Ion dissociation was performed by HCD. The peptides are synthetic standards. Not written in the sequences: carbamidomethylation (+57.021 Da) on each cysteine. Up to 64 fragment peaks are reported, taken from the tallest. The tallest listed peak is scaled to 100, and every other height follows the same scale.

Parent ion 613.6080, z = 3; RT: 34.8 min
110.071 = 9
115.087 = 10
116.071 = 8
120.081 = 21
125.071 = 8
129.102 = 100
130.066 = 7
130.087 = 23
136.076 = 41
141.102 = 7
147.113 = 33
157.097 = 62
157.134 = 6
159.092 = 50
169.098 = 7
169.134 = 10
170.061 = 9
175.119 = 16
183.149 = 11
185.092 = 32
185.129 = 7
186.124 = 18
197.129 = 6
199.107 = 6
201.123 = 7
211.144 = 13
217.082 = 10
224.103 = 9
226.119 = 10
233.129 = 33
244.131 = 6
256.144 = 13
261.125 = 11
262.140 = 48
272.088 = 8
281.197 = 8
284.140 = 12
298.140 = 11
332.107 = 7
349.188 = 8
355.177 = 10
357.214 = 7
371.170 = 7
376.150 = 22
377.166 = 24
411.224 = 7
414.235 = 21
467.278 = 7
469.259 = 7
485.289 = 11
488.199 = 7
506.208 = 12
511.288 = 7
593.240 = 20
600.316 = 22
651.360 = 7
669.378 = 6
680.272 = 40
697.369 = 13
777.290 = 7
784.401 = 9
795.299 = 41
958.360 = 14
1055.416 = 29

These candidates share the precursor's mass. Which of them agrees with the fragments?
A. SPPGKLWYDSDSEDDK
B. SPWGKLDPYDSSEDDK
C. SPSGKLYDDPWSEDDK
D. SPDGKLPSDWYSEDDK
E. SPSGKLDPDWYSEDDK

Choose B, SPWGKLDPYDSSEDDK. A count of matched b and y ions gives 7 for A, 13 for B, 6 for C, 6 for D and 6 for E.

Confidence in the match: almost certain
Ions assigned: y1-H2O 129.102, y1-NH3 130.087, Imm-Y 136.076, y1 147.113, a2 157.097, Imm-W 159.092, b2 185.092, internal GK 186.124, internal SE 217.082, internal PY-CO 233.129, y2-H2O 244.131, internal PW-CO 256.144, internal PY 261.125, y2 262.140, internal PW 284.140, internal SED 332.107, internal KLD 357.214, b3 371.170, internal DPY 376.150, y3 377.166, internal GKLD 414.235, internal WGKL 485.289, y4-H2O 488.199, y4 506.208, y5 593.240, b6-H2O 651.360, b6 669.378, y6 680.272, internal PWGKLD 697.369, y7-H2O 777.290, b7 784.401, y7 795.299, y8 958.360, y9 1055.416